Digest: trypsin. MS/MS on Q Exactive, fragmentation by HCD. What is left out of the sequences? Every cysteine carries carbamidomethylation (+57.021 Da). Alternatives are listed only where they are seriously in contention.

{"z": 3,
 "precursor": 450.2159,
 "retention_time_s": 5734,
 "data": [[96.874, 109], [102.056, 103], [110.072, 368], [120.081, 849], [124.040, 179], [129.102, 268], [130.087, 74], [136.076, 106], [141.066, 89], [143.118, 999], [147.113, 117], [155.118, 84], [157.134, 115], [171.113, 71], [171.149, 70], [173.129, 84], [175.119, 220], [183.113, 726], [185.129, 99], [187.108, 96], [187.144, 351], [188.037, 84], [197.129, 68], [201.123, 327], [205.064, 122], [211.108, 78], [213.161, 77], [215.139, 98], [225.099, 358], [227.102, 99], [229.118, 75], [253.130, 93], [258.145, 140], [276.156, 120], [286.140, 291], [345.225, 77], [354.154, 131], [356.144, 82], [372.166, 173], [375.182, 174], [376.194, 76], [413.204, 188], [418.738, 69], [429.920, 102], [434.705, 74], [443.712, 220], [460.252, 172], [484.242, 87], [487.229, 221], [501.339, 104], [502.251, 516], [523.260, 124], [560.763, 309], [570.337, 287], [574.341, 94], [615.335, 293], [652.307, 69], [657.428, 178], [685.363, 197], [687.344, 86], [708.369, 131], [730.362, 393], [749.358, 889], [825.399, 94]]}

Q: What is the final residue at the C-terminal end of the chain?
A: R, that is, arginine.

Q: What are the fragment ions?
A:
mz,ion
749.358,y6
120.081,imm. F
110.072,imm. H
201.123,a2
560.763,y9^2
487.229,b8^2
175.119,y1
443.712,y7^2
375.182,y6^2
372.166,FSH internal
354.154,FSH-H2O internal
523.260,y4
102.056,a1
253.130,y4-H2O^2
211.108,b2-H2O
376.194,y3
229.118,b2
434.705,y7-H2O^2
652.307,y5

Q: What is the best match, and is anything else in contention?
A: EVFSHPEFSNR
Est. probability: 0.99
Could also be: n/a

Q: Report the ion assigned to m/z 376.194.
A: Ion: y3. m/z: 376.194. Corresponds to the last 3 residues (SNR), charge 1+.

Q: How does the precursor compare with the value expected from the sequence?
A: The calculated value is m/z 450.2142, and the resulting error is +3.8 ppm.

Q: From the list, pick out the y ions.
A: y1, y3, y4, y5, y6, y7 and y9.

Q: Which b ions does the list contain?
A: b2 and b8.